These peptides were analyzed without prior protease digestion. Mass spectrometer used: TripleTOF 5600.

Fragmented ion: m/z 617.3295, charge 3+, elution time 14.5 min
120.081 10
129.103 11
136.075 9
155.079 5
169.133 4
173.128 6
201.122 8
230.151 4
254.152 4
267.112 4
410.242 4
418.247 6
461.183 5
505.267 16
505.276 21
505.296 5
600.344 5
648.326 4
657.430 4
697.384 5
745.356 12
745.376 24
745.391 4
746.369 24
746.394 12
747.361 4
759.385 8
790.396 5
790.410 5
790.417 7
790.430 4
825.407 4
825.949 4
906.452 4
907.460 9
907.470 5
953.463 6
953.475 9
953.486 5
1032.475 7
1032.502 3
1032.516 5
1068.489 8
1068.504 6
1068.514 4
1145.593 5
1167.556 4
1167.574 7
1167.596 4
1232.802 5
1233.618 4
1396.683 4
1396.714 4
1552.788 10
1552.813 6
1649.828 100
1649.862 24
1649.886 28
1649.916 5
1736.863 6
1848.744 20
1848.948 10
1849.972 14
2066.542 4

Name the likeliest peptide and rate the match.
ISPGVTKVDYGDISSRVG (confidence 99%)

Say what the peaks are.
136.075 = immonium Y, 173.128 = a2, 201.122 = b2, 254.152 = int. PGV, 418.247 = y4, 505.276 = y5, 600.344 = y6-H2O, 648.326 = y12^2+, 790.410 = y8, 825.407 = y16^2+, 953.463 = y9, 1068.489 = y10, 1167.556 = y11, 1396.714 = y13, 1552.788 = y15, 1649.862 = y16, 1736.863 = y17, 1849.972 = precursor

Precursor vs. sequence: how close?
Using the theoretical m/z of 617.3267, one obtains an error of +4.6 ppm.

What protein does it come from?
Polypeptide N-acetylgalactosaminyltransferase 1 (GALNT1, Q10472), residues 384 to 401.

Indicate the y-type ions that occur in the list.
y4, y5, y8, y9, y10, y11, y12, y13, y15, y16 and y17.

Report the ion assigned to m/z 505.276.
m/z 505.276, ion y5, the last 5 residues (SSRVG), charge 1+.